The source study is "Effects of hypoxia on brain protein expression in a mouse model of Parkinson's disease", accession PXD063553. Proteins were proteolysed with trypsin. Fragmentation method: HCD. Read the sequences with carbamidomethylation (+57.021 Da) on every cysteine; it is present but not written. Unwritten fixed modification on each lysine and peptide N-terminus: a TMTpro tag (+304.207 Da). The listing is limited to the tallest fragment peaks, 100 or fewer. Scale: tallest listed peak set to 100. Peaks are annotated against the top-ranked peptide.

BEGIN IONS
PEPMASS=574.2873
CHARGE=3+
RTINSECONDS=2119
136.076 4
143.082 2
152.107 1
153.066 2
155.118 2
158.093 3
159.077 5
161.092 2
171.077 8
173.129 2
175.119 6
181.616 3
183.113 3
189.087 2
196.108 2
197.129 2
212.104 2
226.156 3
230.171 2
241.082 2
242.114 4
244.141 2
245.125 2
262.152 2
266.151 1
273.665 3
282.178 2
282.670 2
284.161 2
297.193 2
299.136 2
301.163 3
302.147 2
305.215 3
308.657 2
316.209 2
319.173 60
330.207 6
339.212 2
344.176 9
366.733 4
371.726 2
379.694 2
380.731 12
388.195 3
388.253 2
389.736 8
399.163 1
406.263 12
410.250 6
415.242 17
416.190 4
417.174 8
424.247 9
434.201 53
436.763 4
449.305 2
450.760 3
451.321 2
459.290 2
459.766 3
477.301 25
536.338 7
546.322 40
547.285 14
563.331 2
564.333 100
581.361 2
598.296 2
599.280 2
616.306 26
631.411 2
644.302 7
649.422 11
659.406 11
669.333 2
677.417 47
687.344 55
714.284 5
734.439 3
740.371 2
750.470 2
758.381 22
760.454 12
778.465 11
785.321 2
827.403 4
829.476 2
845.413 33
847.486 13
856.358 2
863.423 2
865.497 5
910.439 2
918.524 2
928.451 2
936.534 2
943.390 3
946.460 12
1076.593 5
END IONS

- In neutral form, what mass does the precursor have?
  Neutral mass: 1719.840 Da; formula: (m/z − 1.00728) × 3.

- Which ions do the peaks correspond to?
  175.119 y1+ +R | 262.152 y2+ +S | 319.173 y3+ +G | 434.201 y4+ +D | 547.285 y5+ +I | 714.284 y6+ +S(ph) | 785.321 y7+ +A | 856.358 y8+ +A | 943.390 y9+ +S | 406.263 b1+ +T | 477.301 b2+ +A | 564.333 b3+ +S | 677.417 b4+ +L | 778.465 b5+ +T | 865.497 b6+ +S | 936.534 b7+ +A | 158.093 y1-NH3+ | 244.141 y2-H2O+ | 245.125 y2-NH3+ | 301.163 y3-H2O+ | 302.147 y3-NH3+ | 416.190 y4-H2O+ | 417.174 y4-NH3+ | 616.306 y6-H3PO4+ | 308.657 y6-H3PO4++ | 687.344 y7-H3PO4+ | 344.176 y7-H3PO4++ | 758.381 y8-H3PO4+ | 379.694 y8-H3PO4++ | 845.413 y9-H3PO4+ | 946.460 y10-H3PO4+ | 459.290 b2-H2O+ | 546.322 b3-H2O+ | 659.406 b4-H2O+ | 760.454 b5-H2O+ | 847.486 b6-H2O+ | 918.524 b7-H2O+ | 1076.593 b9-H3PO4+ | 449.305 a2+ | 536.338 a3+ | 649.422 a4+ | 750.470 a5+ | 143.082 int AA | 159.077 int AS | 161.092 int TS-CO | 171.077 int TS-H2O | 189.087 int TS | 305.215 tag ion

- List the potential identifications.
  TASLTSAAS(ph)IDGSR, 99%

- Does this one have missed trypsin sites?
  The peptide contains none.

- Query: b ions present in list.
  b1, b2, b3, b4, b5, b6 and b7.

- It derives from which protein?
  Protein NDRG2 (Ndrg2, Q9QYG0), residues 330 to 343.